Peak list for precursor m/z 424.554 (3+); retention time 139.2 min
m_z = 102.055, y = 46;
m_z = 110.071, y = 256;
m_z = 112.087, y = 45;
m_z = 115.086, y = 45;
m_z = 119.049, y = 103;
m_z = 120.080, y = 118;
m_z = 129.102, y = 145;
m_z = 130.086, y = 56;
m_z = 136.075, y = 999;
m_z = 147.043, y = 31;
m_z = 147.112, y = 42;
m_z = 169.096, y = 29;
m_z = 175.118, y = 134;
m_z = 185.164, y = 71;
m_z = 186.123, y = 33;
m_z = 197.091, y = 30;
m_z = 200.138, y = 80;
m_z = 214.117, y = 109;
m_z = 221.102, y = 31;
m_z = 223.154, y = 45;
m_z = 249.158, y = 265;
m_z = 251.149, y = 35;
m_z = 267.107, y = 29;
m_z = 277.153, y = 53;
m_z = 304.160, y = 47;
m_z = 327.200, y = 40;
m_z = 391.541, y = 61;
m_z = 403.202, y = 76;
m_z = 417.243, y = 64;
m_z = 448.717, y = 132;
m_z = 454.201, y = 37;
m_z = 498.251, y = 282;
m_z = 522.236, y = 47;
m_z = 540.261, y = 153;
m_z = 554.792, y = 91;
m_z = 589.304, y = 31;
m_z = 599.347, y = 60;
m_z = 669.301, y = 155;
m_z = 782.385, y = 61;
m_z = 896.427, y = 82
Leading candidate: YLVNIEHNNR [near certain]
PTMs: none | Chemical formula: C55H86N18O17 | Monoisotopic mass: 1270.6418 Da | Share of listed intensity explained: 72% | Bonds covered: 8 of 9 | Protein match: BMA-FLN-2, isoform a (bma-fln-2, A0A0H5S7S3) | Residues: 2463-2472 | Neutral mass: 1270.640 Da
Fragment matches: 136.075: imm Y | 498.251: y(8)++ | 249.158: a(2) | 110.071: imm H | 669.301: y(5) | 540.261: y(4) | 175.118: y(1) | 448.717: y(7)++ | 214.117: int. VN | 554.792: y(9)++ | 896.427: y(7) | 403.202: y(3) | 782.385: y(6) | 277.153: b(2) | 102.055: imm E | 112.087: imm R-NH3 | 327.200: int. LVN | 186.123: int. VN-CO | 267.107: int. EH

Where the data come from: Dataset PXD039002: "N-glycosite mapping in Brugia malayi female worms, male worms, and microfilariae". The sample analysed here came from Brugia malayi. The sample: material: whole worms; time: adult male; treatment: PNGase F deglycosylation in 18O water; extract: total tryptic peptides (no enrichment). Peptides were produced with trypsin as the protease. Instrument = Q Exactive.